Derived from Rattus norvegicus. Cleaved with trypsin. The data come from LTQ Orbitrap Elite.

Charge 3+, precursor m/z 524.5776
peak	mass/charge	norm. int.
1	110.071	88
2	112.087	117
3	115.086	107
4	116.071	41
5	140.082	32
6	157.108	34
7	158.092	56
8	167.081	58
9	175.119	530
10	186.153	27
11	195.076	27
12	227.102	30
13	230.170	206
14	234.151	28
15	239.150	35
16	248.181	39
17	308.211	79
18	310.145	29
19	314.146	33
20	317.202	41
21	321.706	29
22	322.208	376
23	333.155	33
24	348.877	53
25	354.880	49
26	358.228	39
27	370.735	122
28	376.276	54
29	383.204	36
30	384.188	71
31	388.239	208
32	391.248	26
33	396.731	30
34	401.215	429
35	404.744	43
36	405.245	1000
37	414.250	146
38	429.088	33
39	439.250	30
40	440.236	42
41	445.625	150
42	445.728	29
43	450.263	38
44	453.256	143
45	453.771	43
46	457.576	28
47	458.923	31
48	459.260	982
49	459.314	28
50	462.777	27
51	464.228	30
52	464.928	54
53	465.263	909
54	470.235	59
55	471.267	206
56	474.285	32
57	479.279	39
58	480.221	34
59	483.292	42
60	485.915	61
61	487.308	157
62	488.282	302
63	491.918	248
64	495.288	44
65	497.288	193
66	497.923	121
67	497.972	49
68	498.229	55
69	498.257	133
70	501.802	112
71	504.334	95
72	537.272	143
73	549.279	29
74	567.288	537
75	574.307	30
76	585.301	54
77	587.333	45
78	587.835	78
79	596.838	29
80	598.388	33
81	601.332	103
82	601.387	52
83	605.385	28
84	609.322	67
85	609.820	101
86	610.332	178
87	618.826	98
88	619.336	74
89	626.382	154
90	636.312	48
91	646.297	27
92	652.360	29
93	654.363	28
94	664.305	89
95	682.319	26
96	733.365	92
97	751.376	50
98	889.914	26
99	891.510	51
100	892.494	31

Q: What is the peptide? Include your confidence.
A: [TMT6plex]-SAVRPS[Phospho]PS[Phospho]PER
Probability correct: 0.99

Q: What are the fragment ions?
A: R-NH3 immonium at 112.087 | y1-H2O at 157.108 | y1-NH3 at 158.092 | y1 at 175.119 | intact tag at 230.170 | b1 at 317.202 | b4 2+ at 322.208 | b5 2+ at 370.735 | y3-H2O at 383.204 | y3-NH3 at 384.188 | b2 at 388.239 | y3 at 401.215 | b6-H3PO4 2+ at 405.245 | b7-H3PO4 2+ at 453.771 | a3 at 459.314 | y4-H3PO4 at 470.235 | b3 at 487.308 | parent-H3PO4 3+ at 491.918 | b8-H3PO4 2+ at 537.272 | y5-H3PO4 at 567.288 | b4-NH3 at 626.382